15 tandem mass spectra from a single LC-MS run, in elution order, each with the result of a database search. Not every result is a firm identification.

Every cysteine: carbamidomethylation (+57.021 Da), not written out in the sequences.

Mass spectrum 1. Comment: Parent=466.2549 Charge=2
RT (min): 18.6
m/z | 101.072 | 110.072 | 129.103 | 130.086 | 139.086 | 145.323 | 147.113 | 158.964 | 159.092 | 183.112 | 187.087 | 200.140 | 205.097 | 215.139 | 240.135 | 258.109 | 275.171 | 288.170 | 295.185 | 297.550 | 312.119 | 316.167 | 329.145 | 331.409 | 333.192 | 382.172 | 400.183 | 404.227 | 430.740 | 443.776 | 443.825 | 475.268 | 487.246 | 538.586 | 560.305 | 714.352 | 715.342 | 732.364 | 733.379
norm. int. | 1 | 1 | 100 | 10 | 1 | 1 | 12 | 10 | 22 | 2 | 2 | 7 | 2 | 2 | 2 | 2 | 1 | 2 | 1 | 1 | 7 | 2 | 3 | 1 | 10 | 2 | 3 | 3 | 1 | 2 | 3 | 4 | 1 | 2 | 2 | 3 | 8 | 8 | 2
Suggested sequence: AKQEAAWK
Match confidence: 0.99
Calculated monoisotopic mass: 930.4923 Da | From protein: ABC transporter substrate-binding protein (HMPREF9195_00521, A0AA87NSU5) | Residues: 329-336 | Order taken from the database: Q3-E4
Peak annotations:
immonium Q 101.072
y1-H2O 129.103
y1-NH3 130.086
y1 147.113
immonium W 159.092
b2-NH3 183.112
b2 200.140
y2-NH3 316.167
internal-QEA 329.145
y2 333.192
internal-QEAA 400.183
y3 404.227
y7^2+ 430.740
y4 475.268
y6-H2O 714.352
y6-NH3 715.342
y6 732.364

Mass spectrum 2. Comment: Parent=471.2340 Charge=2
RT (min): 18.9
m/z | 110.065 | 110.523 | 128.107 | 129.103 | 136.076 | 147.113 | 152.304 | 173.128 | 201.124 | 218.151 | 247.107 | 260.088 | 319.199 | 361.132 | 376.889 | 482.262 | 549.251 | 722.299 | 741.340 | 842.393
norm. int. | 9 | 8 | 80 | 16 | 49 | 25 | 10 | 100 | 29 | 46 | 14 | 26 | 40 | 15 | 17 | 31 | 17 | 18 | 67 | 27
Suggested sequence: VTSGDYTAK
Match confidence: 0.99
Calculated monoisotopic mass: 940.4502 Da | From protein: Lipoprotein (HMPREF9195_01456, A0AA87NM63) | Residues: 70-78 | Order taken from the database: S3-D5
Peak annotations:
y1-H2O 129.103
immonium Y 136.076
y1 147.113
a2 173.128
b2 201.124
y2 218.151
internal-SGD 260.088
y3 319.199
y4 482.262
y7 741.340
y8 842.393

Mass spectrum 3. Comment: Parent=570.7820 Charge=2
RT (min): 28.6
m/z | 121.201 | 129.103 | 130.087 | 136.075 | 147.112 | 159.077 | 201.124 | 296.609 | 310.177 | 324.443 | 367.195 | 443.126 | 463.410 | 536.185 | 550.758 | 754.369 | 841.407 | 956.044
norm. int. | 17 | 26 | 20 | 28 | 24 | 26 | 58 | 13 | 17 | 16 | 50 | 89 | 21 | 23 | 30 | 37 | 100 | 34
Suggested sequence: ADISGSGSVGYK
Match confidence: 0.90
Calculated monoisotopic mass: 1139.5459 Da | From protein: Putative auto-transporter adhesin head GIN domain-containing protein (HMPREF9195_00431, A0AA87NNC2) | Residues: 216-227 | Order taken from the database: A1-I3, G5-V9
Peak annotations:
y1-H2O 129.103
y1-NH3 130.087
immonium Y 136.075
y1 147.112
a2 159.077
internal-IS 201.124
y2 310.177
y3 367.195
y8 754.369
y9 841.407

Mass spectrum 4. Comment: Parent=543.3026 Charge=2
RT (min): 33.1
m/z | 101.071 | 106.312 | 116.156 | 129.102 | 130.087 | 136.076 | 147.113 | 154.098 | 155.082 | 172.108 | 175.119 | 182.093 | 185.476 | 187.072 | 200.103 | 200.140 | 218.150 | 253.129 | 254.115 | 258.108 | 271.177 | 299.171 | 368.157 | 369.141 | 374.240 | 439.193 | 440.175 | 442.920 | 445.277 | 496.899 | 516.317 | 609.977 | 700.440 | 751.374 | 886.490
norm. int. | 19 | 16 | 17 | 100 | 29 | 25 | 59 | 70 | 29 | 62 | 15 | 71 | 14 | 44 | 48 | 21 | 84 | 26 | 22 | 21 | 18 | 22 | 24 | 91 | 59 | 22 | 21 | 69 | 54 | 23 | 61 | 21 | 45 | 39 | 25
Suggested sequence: QAADALAAGVAK
Match confidence: 0.99
Calculated monoisotopic mass: 1084.5877 Da | From protein: Probable sugar-binding periplasmic protein (HMPREF9195_00152, A0AA87NSF0) | Residues: 405-416 | Order taken from the database: Q1-A2, A3-D4, A5-L6, G9-V10
Peak annotations:
a1 101.071
y1-H2O 129.102
y1-NH3 130.087
y1 147.113
a2 172.108
b2-H2O 182.093
internal-AD 187.072
b2 200.103
y2-H2O 200.140
y2 218.150
b3-H2O 253.129
b3-NH3 254.115
internal-AAD 258.108
internal-AAGV 299.171
b4-H2O 368.157
b4-NH3 369.141
y4 374.240
b5-H2O 439.193
b5-NH3 440.175
y5 445.277
y6 516.317
y8 700.440
b9-H2O 751.374
y10 886.490

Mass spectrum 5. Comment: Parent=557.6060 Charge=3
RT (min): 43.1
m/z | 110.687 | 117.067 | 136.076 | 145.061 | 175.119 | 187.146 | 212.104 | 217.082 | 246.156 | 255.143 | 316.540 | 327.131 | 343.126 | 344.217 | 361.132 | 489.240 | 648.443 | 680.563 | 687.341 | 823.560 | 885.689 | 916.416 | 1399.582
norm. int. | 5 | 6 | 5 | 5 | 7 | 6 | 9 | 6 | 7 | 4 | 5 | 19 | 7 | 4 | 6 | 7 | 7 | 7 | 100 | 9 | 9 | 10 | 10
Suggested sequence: SGDTIAIPNDPTNEAR
Match confidence: 0.90
Calculated monoisotopic mass: 1669.7907 Da | From protein: Lipoprotein (HMPREF9195_02372, A0AA87NN64) | Residues: 126-141 | Order taken from the database: S1-G2, D3-T4, I5-P8, N9-D10, P11-T12, N13-E14
Peak annotations:
a2 117.067
b2 145.061
y1 175.119
internal-PN 212.104
internal-DT 217.082
y2 246.156
internal-PND 327.131
b4-H2O 343.126
b4 361.132
y4 489.240
y6 687.341
y8 916.416

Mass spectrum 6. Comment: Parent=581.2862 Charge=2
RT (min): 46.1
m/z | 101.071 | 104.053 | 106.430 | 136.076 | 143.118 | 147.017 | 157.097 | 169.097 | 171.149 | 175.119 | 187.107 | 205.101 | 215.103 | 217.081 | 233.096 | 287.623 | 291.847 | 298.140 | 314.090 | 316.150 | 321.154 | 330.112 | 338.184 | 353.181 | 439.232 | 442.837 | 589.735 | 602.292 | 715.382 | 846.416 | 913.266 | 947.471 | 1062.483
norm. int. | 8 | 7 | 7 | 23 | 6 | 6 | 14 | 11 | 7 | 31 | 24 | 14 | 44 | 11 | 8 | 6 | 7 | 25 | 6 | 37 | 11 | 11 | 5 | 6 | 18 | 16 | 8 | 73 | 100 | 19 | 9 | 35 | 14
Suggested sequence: VDTMLYTYR
Match confidence: 0.99
Calculated monoisotopic mass: 1160.5536 Da | From protein: Lipoprotein (HMPREF9195_00358, A0AA87NT64) | Residues: 71-79 | Order taken from the database: none
Peak annotations:
immonium M 104.053
immonium Y 136.076
y1 175.119
a2 187.107
internal-TM-CO 205.101
b2 215.103
internal-DT 217.081
internal-TM 233.096
b3-H2O 298.140
b3 316.150
y2-NH3 321.154
y2 338.184
y3 439.232
y4 602.292
y5 715.382
y6 846.416
y7 947.471
y8 1062.483

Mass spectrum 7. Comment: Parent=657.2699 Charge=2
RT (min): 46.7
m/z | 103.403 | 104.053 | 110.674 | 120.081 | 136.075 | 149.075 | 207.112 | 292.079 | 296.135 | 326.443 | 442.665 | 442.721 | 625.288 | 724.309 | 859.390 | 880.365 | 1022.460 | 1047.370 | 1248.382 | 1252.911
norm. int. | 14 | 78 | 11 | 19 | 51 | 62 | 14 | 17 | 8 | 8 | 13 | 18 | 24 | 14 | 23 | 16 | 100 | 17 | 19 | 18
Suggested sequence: MCYSFAESYR
Match confidence: 0.90
Calculated monoisotopic mass: 1312.5216 Da | From protein: AB hydrolase-1 domain-containing protein (HMPREF9195_00587, A0AA87TFS0) | Residues: 312-321 | Order taken from the database: M1-C2, S4-F5, A6-R10
Peak annotations:
immonium M 104.053
immonium F 120.081
immonium Y 136.075
b2 292.079
y5 625.288
y7 859.390
y8 1022.460

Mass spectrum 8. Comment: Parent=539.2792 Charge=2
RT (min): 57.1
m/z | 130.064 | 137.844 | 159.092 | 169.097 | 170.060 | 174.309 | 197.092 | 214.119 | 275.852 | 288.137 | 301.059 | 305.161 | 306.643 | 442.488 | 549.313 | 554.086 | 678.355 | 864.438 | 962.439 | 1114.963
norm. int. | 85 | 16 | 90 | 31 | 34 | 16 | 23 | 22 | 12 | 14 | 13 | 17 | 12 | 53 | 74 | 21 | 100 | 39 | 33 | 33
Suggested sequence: VNWELNFR
Match confidence: 0.90
Calculated monoisotopic mass: 1076.5403 Da | From protein: Uncharacterized protein (HMPREF9195_01376, A0AA87NRL0) | Residues: 372-379 | Order taken from the database: V1-N2, L5-R8
Peak annotations:
immonium W 159.092
b2-NH3 197.092
b2 214.119
y2-NH3 305.161
y4 549.313
y5 678.355
y6 864.438

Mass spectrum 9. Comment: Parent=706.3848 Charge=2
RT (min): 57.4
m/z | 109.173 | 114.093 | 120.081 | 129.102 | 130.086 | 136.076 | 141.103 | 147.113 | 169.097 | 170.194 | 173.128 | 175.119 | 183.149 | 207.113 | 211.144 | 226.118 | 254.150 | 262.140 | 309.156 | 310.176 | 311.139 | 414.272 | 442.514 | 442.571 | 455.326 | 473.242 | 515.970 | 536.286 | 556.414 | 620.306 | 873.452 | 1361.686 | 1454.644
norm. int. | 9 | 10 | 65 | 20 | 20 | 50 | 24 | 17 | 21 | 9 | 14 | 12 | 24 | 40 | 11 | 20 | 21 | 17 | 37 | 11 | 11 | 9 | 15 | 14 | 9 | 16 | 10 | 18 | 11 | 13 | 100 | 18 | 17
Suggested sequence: LPAGTVPGVFYYK
Match confidence: 0.99
Calculated monoisotopic mass: 1410.7547 Da | From protein: Extracellular solute-binding protein (HMPREF9195_02353, A0AA87TFF8) | Residues: 199-211 | Order taken from the database: L1-P2, A3-V6, P7-V9
Peak annotations:
immonium F 120.081
y1-H2O 129.102
y1-NH3 130.086
immonium Y 136.076
internal-PA-CO 141.103
y1 147.113
internal-PA 169.097
a2 183.149
b2 211.144
internal-PAG 226.118
internal-VPG 254.150
y2 310.176
internal-FY 311.139
y3 473.242
y4 620.306
y7 873.452

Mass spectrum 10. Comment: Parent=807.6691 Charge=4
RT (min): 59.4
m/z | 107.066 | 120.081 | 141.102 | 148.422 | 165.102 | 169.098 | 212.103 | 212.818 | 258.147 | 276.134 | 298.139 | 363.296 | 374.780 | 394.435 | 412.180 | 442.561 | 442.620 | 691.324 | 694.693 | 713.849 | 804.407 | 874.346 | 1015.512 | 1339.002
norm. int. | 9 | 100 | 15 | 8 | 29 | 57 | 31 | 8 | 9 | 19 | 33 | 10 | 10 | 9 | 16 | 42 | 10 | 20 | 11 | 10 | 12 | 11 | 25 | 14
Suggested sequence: FQGGTTLVLTAKEDAVGIPAENPNLSDDVQK
Match confidence: 0.60
Peak annotations:
immonium F 120.081
y2-NH3 258.147
b2 276.134
internal-PAE 298.139
internal-PAEN 412.180
y6 691.324
y13^2+ 713.849
y7 804.407
y9 1015.512

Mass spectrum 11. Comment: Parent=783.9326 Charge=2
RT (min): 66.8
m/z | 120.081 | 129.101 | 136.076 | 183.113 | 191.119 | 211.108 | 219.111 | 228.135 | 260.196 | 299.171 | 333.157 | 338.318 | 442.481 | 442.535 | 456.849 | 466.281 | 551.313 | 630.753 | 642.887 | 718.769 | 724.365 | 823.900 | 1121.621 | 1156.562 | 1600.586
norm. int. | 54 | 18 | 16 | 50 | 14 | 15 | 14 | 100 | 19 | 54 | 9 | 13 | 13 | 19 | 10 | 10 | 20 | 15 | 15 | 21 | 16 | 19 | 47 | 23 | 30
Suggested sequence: LNAFADTGILYQLK
Match confidence: 0.90
Calculated monoisotopic mass: 1565.8453 Da | From protein: DUF5723 domain-containing protein (HMPREF9195_00889, A0AA87NN80) | Residues: 262-275 | Order taken from the database: L1-N2, A5-L10, Y11-Q12, L13-K14
Peak annotations:
immonium F 120.081
y1-H2O 129.101
immonium Y 136.076
internal-AF-CO 191.119
b2-NH3 211.108
internal-AF 219.111
b2 228.135
y2 260.196
b3 299.171
internal-NAF 333.157
y4 551.313
y10 1121.621

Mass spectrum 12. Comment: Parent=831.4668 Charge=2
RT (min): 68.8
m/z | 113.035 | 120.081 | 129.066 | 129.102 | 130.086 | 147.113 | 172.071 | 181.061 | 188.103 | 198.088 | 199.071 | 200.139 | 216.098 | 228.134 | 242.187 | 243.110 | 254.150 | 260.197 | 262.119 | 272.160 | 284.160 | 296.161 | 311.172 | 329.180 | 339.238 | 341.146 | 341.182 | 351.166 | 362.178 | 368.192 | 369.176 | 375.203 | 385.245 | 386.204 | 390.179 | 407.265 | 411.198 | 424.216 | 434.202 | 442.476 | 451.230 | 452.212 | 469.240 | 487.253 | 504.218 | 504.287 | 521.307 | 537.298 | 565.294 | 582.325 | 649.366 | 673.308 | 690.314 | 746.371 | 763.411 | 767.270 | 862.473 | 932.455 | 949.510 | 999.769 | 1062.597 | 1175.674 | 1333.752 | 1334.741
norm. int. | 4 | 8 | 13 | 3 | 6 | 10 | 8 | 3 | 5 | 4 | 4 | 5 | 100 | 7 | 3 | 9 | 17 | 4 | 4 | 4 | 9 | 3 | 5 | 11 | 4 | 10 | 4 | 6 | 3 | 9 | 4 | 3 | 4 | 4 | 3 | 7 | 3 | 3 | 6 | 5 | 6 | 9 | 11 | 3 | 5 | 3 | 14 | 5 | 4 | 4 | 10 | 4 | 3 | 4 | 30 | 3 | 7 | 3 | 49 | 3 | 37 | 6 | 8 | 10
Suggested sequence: TNLGTILSVNGANFLK
Match confidence: 0.99
Calculated monoisotopic mass: 1660.9148 Da | From protein: AbgT transporter (HMPREF9195_01806, A0AA87NP02) | Residues: 372-387 | Order taken from the database: T1-N2, G11-A12
Peak annotations:
immonium F 120.081
internal-GA 129.066
y1-H2O 129.102
y1-NH3 130.086
y1 147.113
internal-NG 172.071
a2 188.103
b2-H2O 198.088
b2-NH3 199.071
internal-NL-CO 200.139
b2 216.098
internal-NL 228.134
y2-H2O 242.187
internal-NGA 243.110
internal-LGT-H2O 254.150
y2 260.197
internal-NF 262.119
internal-LGT 272.160
b3-H2O 311.172
b3 329.180
b4-H2O 368.192
b4-NH3 369.176
internal-NFL 375.203
internal-LGTI 385.245
b4 386.204
internal-GANF 390.179
y3 407.265
b5-H2O 469.240
b5 487.253
y4-NH3 504.287
y4 521.307
b6-H2O 582.325
y6 649.366
y7 763.411
y8 862.473
y9 949.510
y10 1062.597
y11 1175.674
y13 1333.752

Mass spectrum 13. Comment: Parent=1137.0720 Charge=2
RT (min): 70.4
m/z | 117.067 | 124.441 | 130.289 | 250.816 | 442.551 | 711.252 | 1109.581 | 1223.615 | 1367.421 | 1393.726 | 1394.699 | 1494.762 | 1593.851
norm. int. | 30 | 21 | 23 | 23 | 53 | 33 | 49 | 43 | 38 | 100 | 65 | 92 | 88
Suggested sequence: GSDGSYIVTGLDADTAYIVTVR
Match confidence: 0.60
Peak annotations:
a2 117.067
y11 1223.615
y13 1393.726
y14 1494.762
y15 1593.851

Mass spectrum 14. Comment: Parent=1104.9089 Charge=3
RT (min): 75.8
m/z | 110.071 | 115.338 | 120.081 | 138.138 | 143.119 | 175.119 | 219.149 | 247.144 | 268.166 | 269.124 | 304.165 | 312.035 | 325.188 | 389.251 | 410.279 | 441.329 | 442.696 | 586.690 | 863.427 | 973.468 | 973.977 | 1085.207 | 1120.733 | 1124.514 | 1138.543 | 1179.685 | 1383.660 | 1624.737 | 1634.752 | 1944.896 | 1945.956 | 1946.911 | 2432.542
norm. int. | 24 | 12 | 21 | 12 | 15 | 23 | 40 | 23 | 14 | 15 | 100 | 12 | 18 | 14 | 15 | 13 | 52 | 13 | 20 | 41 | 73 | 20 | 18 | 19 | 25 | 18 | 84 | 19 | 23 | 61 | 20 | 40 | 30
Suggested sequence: VFGLNPGIGLAAGSIPLTGGHGTSGAFGPYLEER
Match confidence: 0.60
Peak annotations:
immonium H 110.071
immonium F 120.081
y1 175.119
a2 219.149
b2 247.144
internal-PGI 268.166
internal-NPG 269.124
b3 304.165
internal-LNP 325.188
y7 863.427
y19^2+ 973.468
y19^2+ isotope 973.977
y10 1138.543
y13 1383.660
y16 1634.752
y19 1945.956

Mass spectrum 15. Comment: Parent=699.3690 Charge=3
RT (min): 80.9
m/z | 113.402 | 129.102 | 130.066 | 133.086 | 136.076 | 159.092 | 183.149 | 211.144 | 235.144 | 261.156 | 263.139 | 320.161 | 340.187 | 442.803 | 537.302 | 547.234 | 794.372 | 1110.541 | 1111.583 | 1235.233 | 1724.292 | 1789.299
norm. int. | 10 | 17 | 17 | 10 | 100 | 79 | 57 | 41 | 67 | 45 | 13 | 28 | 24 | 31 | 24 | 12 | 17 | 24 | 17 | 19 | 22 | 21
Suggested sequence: VYGLPLEITNWCIYINK
Match confidence: 0.90
Calculated monoisotopic mass: 2095.0812 Da | From protein: ABC transporter substrate-binding protein (HMPREF9195_00521, A0AA87NSU5) | Residues: 140-156 | Order taken from the database: V1-Y2, L4-T9, N10-I13, Y14-I15, N16-K17
Peak annotations:
y1-H2O 129.102
immonium Y 136.076
immonium W 159.092
internal-LP-CO 183.149
internal-LP 211.144
a2 235.144
y2 261.156
b2 263.139
b3 320.161
internal-PLE 340.187
y4 537.302
y8 1110.541

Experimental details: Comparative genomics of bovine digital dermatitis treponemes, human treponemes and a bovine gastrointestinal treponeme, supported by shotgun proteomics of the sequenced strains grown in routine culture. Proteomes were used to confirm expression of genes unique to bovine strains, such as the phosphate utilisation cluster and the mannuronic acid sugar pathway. Sample details: material: cell pellet. Protease: trypsin. Instrument: Q Exactive.